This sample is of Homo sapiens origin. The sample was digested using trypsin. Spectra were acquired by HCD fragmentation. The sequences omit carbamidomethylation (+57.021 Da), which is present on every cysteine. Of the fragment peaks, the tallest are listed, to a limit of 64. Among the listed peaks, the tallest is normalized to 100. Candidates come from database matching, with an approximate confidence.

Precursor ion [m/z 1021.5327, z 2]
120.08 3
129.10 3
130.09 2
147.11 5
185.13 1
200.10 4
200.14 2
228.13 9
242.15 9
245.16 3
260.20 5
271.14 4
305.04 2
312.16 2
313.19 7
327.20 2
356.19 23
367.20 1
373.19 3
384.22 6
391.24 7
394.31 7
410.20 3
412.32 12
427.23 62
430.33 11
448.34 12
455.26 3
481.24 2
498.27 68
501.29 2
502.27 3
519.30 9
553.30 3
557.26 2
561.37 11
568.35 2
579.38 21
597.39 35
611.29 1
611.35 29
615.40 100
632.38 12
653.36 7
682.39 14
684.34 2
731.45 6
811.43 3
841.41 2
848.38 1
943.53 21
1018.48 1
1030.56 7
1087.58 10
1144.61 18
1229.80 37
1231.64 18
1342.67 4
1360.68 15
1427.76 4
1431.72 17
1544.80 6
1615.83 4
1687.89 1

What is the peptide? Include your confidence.
[Carbamyl]-ALQAALAESGGSPDVLQMLK, 99%

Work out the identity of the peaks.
{"129.10": "y(1)-H2O", "130.09": "y(1)-NH3", "147.11": "y(1)", "185.13": "internal AL", "200.10": "internal QA", "200.14": "a(2)", "228.13": "b(2)", "242.15": "internal LQ", "260.20": "y(2)", "271.14": "internal QAA", "312.16": "internal PDV", "313.19": "internal LQA", "327.20": "internal AALA", "356.19": "b(3)", "373.19": "internal LQM", "384.22": "internal LQAA", "391.24": "y(3)", "427.23": "b(4)", "481.24": "b(5)-NH3", "498.27": "b(5)", "501.29": "y(4)-H2O", "502.27": "y(4)-NH3", "519.30": "y(4)", "553.30": "internal PDVLQ", "611.35": "b(6)", "632.38": "y(5)", "682.39": "b(7)", "684.34": "internal PDVLQM", "731.45": "y(6)", "811.43": "b(8)", "943.53": "y(8)", "1030.56": "y(9)", "1087.58": "y(10)", "1144.61": "y(11)", "1231.64": "y(12)", "1342.67": "y(13)-H2O", "1360.68": "y(13)", "1431.72": "y(14)", "1544.80": "y(15)", "1615.83": "y(16)"}

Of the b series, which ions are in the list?
b2, b3, b4, b5, b6, b7 and b8.

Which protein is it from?
Tumor necrosis factor receptor type 1-associated DEATH domain protein (TRADD, Q15628), residues 44 to 63.

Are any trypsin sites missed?
Missed sites: 0.

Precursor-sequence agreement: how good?
Using the theoretical m/z of 1021.5330, one obtains an error of -0.3 ppm.